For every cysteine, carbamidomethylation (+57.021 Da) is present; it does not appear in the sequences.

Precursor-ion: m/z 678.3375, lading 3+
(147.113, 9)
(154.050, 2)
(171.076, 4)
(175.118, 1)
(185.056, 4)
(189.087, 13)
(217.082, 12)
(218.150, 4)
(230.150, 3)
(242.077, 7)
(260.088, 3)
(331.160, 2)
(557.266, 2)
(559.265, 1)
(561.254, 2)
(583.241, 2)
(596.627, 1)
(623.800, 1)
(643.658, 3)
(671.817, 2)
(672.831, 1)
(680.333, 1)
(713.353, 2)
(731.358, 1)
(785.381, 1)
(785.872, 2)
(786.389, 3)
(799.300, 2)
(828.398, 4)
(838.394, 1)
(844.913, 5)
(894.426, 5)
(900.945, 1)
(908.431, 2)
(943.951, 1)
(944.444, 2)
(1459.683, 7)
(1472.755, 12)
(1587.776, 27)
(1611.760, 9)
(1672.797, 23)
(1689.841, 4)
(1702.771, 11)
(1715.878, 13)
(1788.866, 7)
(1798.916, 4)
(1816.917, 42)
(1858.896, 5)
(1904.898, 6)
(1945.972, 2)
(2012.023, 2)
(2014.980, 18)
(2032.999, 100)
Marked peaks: {"y1 +K": 147.113, "y2 +A": 218.150, "y10^2+": 623.800, "y11^2+ +L": 680.333, "y12 +L": 1472.755, "y13 +D": 1587.776, "y14 +K": 1715.878, "y15 +T": 1816.917, "y16 +E": 1945.972, "b2 +SE": 217.082, "b5 +TKD": 561.254, "b11^2+": 671.817, "b14 +TVC": 1702.771, "b15^2+ +L": 908.431, "b16^2+ +A": 943.951, "y15-H2O": 1798.916, "a2": 189.087, "precursor": 2032.999, "int(TK)": 230.150}
Interpretation: SETKDLLFRDDTVCLAK plus a sodium ion in place of a proton (+21.982 Da), site not determined, probable
Taxon: Homo sapiens

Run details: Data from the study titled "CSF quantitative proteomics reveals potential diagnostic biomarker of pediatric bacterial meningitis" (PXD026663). Organism of origin: Homo sapiens. Sample conditions: material: cerebrospinal fluid. The sample was digested using trypsin. MS/MS acquired on Q Exactive. Fragment peaks have been charge-reduced to 1+ wherever their charge could be determined.